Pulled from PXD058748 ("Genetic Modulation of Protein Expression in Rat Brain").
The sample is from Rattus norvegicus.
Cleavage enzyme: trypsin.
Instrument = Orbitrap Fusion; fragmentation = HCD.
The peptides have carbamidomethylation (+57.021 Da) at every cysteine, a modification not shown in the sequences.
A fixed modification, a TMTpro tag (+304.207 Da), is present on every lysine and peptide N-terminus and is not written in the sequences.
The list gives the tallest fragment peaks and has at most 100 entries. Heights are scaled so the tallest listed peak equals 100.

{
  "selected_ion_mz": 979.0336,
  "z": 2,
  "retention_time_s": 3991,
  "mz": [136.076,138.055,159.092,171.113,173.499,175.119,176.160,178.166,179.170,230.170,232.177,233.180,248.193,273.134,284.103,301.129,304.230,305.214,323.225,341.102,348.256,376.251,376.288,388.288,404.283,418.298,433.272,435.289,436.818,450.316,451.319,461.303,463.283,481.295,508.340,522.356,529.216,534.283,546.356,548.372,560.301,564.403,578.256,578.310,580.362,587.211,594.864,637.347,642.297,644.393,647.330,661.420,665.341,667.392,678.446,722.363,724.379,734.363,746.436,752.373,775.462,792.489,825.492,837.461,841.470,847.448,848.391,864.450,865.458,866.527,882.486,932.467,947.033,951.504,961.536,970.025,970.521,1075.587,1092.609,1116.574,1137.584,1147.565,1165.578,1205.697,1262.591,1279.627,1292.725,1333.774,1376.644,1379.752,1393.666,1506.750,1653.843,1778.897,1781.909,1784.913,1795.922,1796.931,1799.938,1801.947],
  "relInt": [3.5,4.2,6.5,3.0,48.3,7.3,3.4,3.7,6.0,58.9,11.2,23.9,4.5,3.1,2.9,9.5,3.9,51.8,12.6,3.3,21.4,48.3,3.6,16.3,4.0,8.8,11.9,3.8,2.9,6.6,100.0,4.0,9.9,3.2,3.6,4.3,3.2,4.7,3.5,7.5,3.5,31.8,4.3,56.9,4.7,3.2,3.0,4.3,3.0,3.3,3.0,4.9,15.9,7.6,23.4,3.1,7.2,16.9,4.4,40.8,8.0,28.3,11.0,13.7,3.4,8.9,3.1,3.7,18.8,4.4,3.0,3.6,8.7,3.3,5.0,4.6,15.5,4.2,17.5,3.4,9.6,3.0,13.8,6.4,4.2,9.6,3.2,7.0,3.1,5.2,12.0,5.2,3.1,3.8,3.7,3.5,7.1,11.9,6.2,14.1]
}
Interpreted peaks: 451.319 (y1) | 578.310 (b3) | 305.214 (tag ion) | 376.251 (b1) | 752.373 (b5) | 564.403 (y2) | 792.489 (y4) | 678.446 (y3) | 348.256 (a1) | 865.458 (b6) | 1092.609 (y6) | 734.363 (b5-H2O) | 665.341 (b4) | 970.521 (prec-NH3²⁺) | 1165.578 (b8) | 837.461 (a6) | 1393.666 (b10) | 463.283 (b2) | 1279.627 (b9) | 1137.584 (a8) | 301.129 (NW internal) | 847.448 (b6-H2O) | 775.462 (y4-NH3) | 724.379 (a5) | 159.092 (immonium W) | 1205.697 (y7) | 1506.750 (b11) | 1379.752 (y9) | 961.536 (y5-NH3) | 661.420 (y3-NH3) | 970.025 (prec-H2O²⁺) | 637.347 (a4) | 1262.591 (b9-NH3) | 1075.587 (y6-NH3) | 435.289 (a2) | 560.301 (b3-H2O) | 1292.725 (y8) | 529.216 (NWNN internal) | 1376.644 (b10-NH3) | 273.134 (NW-CO internal) | 1147.565 (b8-H2O) | 647.330 (b4-H2O)
Candidates, best first:
1. ASDSSINWNNLK: very strong
Modifications: only the fixed ones
Calculated mass: 1956.0562 Da
Share of listed intensity explained: 61%
Bonds covered: 10 of 11
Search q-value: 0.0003
Precursor neutral mass: 1956.053 Da
Order not shown by the fragments: N7-W8